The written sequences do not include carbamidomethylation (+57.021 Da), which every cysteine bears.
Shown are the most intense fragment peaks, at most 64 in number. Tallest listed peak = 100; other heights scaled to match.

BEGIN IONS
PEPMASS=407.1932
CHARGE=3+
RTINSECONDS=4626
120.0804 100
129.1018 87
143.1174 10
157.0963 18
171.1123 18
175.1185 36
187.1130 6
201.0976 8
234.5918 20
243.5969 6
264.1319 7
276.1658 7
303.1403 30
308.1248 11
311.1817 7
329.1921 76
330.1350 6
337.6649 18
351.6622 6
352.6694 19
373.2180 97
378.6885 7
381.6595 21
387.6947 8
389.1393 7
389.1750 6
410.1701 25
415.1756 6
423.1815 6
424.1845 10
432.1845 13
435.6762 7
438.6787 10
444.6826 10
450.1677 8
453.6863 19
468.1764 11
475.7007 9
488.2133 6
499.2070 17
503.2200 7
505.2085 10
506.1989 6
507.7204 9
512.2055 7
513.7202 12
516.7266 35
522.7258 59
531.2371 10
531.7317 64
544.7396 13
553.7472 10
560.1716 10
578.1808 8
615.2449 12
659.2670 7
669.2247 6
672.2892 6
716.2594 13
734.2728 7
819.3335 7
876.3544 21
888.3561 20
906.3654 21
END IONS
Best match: LGVSGFFDPTR with an aluminium ion in place of three protons (+23.958 Da) (unlocalised)
Probability correct: 0.90
Alternatives: none
Protein match: Heme-copper oxidase subunit I (coxA1, A0A060HUC8)
Residues: 206-216
Ions assigned:
y1: 175.1185
y2: 276.1658
y3: 373.2180
y3^2: 187.1130
y4: 512.2055
y5: 659.2670
y5^2: 330.1350
y7^2: 432.1845
y8^2: 475.7007
y10^2: 553.7472
b2: 171.1123
y7-H2O^2: 423.1815
y9-NH3^2: 516.7266
y10-H2O^2: 544.7396
a2: 143.1174
Imm-F: 120.0804

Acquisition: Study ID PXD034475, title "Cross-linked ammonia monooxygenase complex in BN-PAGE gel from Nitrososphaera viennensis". Organism of origin: Nitrososphaera viennensis EN76. Sample conditions: strain: EN76; material: membrane protein complex (ammonia monooxygenase band); treatment: DSSO cross-linking; medium: freshwater medium with ammonium chloride and pyruvate, continuous culture; extract: DDM membrane extract, BN-PAGE band 7. Proteins were cut into peptides with trypsin. These are HCD spectra acquired on Q Exactive HF.